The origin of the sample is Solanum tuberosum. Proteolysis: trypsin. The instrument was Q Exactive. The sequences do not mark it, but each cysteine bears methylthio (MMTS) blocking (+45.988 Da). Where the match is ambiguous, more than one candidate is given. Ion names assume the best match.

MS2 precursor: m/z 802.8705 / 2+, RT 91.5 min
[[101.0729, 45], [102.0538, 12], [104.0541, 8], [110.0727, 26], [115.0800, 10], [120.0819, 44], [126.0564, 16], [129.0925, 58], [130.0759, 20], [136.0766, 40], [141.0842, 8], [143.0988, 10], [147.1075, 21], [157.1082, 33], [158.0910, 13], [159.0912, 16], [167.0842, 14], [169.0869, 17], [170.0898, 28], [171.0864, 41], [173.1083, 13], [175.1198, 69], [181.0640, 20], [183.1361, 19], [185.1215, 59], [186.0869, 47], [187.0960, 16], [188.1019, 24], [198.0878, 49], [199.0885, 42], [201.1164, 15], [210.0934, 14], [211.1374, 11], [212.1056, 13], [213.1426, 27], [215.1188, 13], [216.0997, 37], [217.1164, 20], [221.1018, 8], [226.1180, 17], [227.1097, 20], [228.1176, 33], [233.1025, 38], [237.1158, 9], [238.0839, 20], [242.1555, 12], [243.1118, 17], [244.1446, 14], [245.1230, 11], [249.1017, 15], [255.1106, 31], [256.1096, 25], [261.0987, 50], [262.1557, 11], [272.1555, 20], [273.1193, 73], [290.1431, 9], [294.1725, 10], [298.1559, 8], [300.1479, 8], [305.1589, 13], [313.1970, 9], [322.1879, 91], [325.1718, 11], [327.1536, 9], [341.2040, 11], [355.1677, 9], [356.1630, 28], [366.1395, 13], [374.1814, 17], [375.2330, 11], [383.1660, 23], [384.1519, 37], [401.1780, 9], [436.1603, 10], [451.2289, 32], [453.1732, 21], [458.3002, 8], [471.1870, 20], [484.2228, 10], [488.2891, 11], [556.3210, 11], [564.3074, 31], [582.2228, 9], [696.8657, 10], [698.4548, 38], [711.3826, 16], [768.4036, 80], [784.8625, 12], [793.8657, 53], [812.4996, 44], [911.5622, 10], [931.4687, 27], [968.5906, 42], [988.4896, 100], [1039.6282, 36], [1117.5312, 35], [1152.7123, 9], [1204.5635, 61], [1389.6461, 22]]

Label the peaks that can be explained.
- y1, 175.12
- y2, 322.19
- y3, 451.23
- y5, 711.38
- y6, 768.40
- y7, 931.47
- y8, 988.49
- y9, 1117.53
- y10, 1204.56
- y12, 1389.65
- b2, 216.10
- b3, 273.12
- b4, 401.18
- y1-18, 157.11
- y1-17, 158.09
- y2-17, 305.16
- b2-18, 198.09
- b3-18, 255.11
- b4-18, 383.17
- b4-17, 384.15
- b5-17, 471.19
- a1, 101.07
- a2, 188.10
- a3, 245.12
- precursor-18^2, 793.87
- int GQ, 186.09
- Imm-E, 102.05
- Imm-F, 120.08
- Imm-Y, 136.08

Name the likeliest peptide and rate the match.
QSGQSEGYGFLEFR [high, 99%]

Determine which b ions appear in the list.
b2, b3 and b4.

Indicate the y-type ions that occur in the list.
y1, y2, y3, y5, y6, y7, y8, y9, y10 and y12.